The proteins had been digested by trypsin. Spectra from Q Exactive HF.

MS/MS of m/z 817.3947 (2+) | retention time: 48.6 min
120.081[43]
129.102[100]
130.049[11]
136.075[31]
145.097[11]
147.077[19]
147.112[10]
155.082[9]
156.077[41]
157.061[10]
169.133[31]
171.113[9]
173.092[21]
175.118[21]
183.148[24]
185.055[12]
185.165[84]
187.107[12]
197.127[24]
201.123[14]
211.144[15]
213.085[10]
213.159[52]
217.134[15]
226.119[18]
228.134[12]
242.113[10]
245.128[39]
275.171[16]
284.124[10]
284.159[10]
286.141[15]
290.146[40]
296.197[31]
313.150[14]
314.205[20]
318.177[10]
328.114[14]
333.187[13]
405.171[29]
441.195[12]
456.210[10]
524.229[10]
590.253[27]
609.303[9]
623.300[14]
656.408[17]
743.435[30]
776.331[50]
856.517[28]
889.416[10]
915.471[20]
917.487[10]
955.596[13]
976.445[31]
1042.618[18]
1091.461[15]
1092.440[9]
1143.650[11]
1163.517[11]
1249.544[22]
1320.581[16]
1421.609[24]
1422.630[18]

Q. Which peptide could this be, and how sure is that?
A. VITASADSIWANDRD
Conf.: secure
Other contenders: none

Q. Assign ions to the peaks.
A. 185.165 a2, 213.159 b2, 290.146 y2, 296.197 b3-H2O, 314.205 b3, 405.171 y3, 590.253 y5, 776.331 y6, 889.416 y7, 976.445 y8, 1249.544 y11, 1320.581 y12

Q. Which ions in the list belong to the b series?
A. b2 and b3.

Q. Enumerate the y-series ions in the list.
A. y2, y3, y5, y6, y7, y8, y11 and y12.